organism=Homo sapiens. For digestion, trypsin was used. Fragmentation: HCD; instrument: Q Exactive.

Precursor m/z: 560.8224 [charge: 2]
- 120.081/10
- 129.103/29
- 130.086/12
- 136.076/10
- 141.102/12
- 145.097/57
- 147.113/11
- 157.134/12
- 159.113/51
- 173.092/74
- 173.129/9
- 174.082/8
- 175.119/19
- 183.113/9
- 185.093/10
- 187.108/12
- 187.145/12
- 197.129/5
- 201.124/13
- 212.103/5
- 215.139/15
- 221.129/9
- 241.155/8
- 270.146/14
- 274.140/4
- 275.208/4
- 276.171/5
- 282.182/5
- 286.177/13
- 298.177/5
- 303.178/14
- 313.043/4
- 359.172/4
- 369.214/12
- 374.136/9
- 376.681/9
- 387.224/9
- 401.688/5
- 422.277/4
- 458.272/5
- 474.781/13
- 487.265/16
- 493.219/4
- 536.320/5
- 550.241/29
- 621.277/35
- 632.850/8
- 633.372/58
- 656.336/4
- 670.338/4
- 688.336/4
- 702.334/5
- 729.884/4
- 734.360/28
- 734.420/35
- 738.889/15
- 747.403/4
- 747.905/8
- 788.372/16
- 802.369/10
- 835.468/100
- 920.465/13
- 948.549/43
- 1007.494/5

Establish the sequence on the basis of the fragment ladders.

The 2+ precursor ion, m/z 560.8224, has neutral mass 1119.630 Da.

y series, C-terminal end first, starting from the mass of water plus a proton (19.018):
y1 147.113: +128.095 = K
y2 275.208: +128.095 = K
y3 422.277: +147.069 = F
y4 536.320: +114.043 = N
y5 633.372: +97.052 = P
y6 734.420: +101.048 = T
y7 835.468: +101.048 = T
y8 948.549: +113.081 = L/I
Whole peptide (MH+) minus the last y ion: 172.09 = perhaps A + T (order unknown)

The b ladder begins at 1.007 (a proton) and is read from the N-terminus:
b2 173.092: +172.085 = perhaps A + T (order unknown)
b3 286.177: +113.085 = L/I
b4 387.224: +101.047 = T

So far the sequence reads <gap 172.085>LTTPNFKK, with masses in place of the unread parts. Mass does not tell L from I, so L stands for either.

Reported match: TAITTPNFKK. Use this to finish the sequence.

The gap of 172.085 is TA, calculated 172.085.
Calculated mass 1119.629 Da; observed 1119.630 Da.

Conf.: 99%
Peaks accounted for: 147.113 -> y1, 275.208 -> y2, 422.277 -> y3, 536.320 -> y4, 633.372 -> y5, 734.420 -> y6, 835.468 -> y7, 948.549 -> y8, 474.781 -> y8²⁺, 173.092 -> b2, 286.177 -> b3, 387.224 -> b4, 129.103 -> y1-H2O, 130.086 -> y1-NH3, 369.214 -> b4-H2O, 145.097 -> a2, 187.145 -> int. IT-CO, 197.129 -> int. IT-H2O, 212.103 -> int. PN, 215.139 -> int. IT, 276.171 -> int. FK, 359.172 -> int. PNF, 487.265 -> int. PNFK, 120.081 -> imm(F)